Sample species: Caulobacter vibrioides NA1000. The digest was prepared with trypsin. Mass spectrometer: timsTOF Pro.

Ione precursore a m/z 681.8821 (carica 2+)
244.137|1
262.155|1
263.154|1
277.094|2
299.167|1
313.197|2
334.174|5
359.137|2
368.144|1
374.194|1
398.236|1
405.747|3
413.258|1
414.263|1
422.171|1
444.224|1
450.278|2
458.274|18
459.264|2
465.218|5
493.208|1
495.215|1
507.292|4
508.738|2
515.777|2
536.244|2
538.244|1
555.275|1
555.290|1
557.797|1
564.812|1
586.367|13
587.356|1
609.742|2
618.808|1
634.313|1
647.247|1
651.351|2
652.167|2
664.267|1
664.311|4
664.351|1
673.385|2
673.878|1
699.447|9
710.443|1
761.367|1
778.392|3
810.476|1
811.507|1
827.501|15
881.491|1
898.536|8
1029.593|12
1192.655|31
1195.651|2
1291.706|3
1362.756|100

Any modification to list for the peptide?
None.

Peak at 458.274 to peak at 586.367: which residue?
Spacing 128.093 -> lysine (K), residue mass 128.095.

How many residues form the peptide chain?
12 residues in total.

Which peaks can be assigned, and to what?
262.155: y_2+ +SR
458.274: y_4+ +PV
586.367: y_5+ +K
699.447: y_6+ +L
827.501: y_7+ +Q
414.263: y_7++
898.536: y_8+ +A
1029.593: y_9+ +M
1192.655: y_10+ +Y
1291.706: y_11+ +V
334.174: b_3+ +AVY
465.218: b_4+ +M
536.244: b_5+ +A
664.311: b_6+ +Q
244.137: y_2-H2O+
810.476: y_7-NH3+
405.747: y_7-NH3++
1362.756: prec+
444.224: internal MAQL

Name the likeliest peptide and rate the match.
AVYMAQLKPVSR
Confidence in the match: high

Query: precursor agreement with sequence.
Against the calculated m/z of 681.8817, the error is +0.5 ppm.

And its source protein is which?
Methyl-accepting chemotaxis protein (CCNA_02935, A0A0H3CDH1), residues 92 to 103.